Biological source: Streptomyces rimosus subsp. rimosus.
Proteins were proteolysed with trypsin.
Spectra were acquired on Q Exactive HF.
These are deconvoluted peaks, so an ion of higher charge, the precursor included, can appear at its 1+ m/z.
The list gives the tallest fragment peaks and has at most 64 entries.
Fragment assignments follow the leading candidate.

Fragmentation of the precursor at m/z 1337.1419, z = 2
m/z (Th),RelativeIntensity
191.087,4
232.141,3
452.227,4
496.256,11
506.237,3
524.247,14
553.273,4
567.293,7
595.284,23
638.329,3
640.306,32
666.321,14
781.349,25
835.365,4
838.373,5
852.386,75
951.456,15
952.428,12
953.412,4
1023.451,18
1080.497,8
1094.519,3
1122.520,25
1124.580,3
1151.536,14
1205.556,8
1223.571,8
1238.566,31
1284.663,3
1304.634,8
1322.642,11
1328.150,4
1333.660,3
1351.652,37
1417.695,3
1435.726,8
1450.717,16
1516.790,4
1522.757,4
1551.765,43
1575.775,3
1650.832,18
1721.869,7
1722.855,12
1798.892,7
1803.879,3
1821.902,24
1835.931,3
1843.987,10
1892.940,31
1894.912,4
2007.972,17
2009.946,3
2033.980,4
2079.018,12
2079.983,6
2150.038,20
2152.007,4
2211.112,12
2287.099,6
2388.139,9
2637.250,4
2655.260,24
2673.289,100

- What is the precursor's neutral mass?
  The calculation (m/z − 1.00728) × 2 returns 2672.269 Da.

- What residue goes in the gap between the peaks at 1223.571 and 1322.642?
  The gap comes to 99.071. The residue that fits is valine (V), residue mass 99.068.

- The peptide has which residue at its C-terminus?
  R = arginine.

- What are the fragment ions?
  [(232.14, "y2 +GR"), (452.23, "y4 +GY"), (553.27, "y5 +T"), (640.31, "y6 +S"), (852.39, "y8 +PD"), (951.46, "y9 +V"), (1080.50, "y10 +E"), (1151.54, "y11 +A"), (1238.57, "y12 +S"), (1351.65, "y13 +L"), (1450.72, "y14 +V"), (1551.77, "y15 +T"), (1650.83, "y16 +V"), (1721.87, "y17 +A"), (1835.93, "y18 +N"), (1892.94, "y19 +G"), (2007.97, "y20 +D"), (2079.02, "y21 +A"), (2150.04, "y22 +A"), (2287.10, "y23 +H"), (2388.14, "y24 +T"), (524.25, "b5"), (595.28, "b6 +A"), (666.32, "b7 +A"), (781.35, "b8 +D"), (838.37, "b9 +G"), (1023.45, "b11 +NA"), (1122.52, "b12 +V"), (1223.57, "b13 +T"), (1322.64, "b14 +V"), (1435.73, "b15 +L"), (1522.76, "b16 +S"), (1821.90, "b19 +AEV"), (2033.98, "b21 +PD"), (835.37, "y8-NH3"), (506.24, "b5-H2O"), (1205.56, "b13-H2O"), (1304.63, "b14-H2O"), (1575.78, "b17-H2O"), (1803.88, "b19-H2O"), (496.26, "a5"), (567.29, "a6"), (638.33, "a7"), (1094.52, "a12"), (1328.15, "prec-H2O^2+"), (2673.29, "prec")]

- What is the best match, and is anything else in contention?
  LGDTHAADGNAVTVLSAEVPDSTGYGR [very high]